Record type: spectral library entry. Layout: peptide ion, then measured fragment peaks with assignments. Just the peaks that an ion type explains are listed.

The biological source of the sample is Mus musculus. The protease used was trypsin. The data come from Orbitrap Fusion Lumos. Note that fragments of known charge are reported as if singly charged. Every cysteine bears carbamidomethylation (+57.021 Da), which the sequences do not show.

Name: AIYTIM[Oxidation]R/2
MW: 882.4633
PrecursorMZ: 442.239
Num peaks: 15
136.0756 25 imm. Y
157.1333 67 a2+
175.1187 10 y1+
185.1282 17 b2+
237.1223 3 int YT-CO
265.1175 4 int YT
322.1541 3 y2+
341.1728 2 y5-H2O++
371.2392 3 y3-CH4SO+
435.2382 12 y3+
472.2870 11 y4-CH4SO+
536.2849 32 y4+
635.3497 79 y5-CH4SO+
681.3362 7 y5-H2O+
699.3481 100 y5+
Reliability: 99%